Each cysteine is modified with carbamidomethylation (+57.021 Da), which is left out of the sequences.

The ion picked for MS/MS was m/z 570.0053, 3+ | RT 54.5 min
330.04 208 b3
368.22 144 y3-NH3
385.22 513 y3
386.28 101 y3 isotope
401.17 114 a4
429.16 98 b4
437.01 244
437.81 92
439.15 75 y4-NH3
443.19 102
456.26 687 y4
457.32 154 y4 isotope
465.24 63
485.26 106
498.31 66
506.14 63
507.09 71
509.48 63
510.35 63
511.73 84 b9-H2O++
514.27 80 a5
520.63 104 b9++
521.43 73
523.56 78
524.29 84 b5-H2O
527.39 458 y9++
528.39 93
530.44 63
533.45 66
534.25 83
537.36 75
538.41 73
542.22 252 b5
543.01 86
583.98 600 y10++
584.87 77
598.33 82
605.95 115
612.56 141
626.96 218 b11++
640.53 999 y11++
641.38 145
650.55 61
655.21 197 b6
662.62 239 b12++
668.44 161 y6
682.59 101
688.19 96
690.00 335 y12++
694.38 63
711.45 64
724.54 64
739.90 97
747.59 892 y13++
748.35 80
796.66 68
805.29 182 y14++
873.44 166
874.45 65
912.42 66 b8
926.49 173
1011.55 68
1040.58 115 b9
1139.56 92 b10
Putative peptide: VDDVLLKEQVLAPIR
Match probability: 99%
Lower-ranked matches: none
Theoretical neutral mass: 1706.9931 Da; Precursor mass error: +0.6 ppm; Intensity explained: 68%; Bonds covered: 11 of 14; Protein match: CCT-theta (TCDM_05987, V5BD32); Residues: 145-159; Species: Trypanosoma cruzi; Measured neutral mass: 1706.994 Da; Order taken from the database: K7-E8, P13-R15

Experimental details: The sample under study is from Trypanosoma cruzi Dm28c. Protease: trypsin. The experiment used LTQ Orbitrap XL ETD as its mass spectrometer. Expect fragment mass errors of up to 0.5 m/z.